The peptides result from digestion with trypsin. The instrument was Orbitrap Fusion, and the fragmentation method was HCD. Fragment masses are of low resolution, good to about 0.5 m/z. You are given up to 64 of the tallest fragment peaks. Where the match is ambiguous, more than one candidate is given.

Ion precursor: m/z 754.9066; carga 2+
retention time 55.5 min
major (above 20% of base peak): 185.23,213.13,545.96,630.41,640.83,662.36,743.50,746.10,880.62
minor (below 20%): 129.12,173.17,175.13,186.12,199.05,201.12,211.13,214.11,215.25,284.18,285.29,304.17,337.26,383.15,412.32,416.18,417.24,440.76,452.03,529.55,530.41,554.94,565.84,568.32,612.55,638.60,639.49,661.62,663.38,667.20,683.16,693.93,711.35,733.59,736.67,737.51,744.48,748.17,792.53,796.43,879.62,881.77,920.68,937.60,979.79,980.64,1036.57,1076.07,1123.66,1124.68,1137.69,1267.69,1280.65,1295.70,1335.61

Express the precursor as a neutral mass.
1507.799 Da, from (m/z − 1.00728) × 2.

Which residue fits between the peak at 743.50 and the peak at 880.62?
That is a gap of 137.12, so it matches histidine (H) (residue mass 137.06).

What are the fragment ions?
y1 +R (175.13) | y4 +AAV (416.18) | y5 +I (529.55) | y6 +T (630.41) | y7 +L (743.50) | y8 +H (880.62) | y9 +V (979.79) | y10^2 +E (554.94) | y11^2 +D (612.55) | y12 +G (1280.65) | y12^2 (640.83) | b5 (530.41) | y10-18^2 (545.96) | b2-18 (211.13) | b4-18 (383.15) | a2 (201.12) | p-18^2 (746.10) | y7+i (744.48) | y8+i (881.77) | y9+i (980.64)

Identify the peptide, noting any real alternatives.
- EVGDEVHLTIAAVR 99%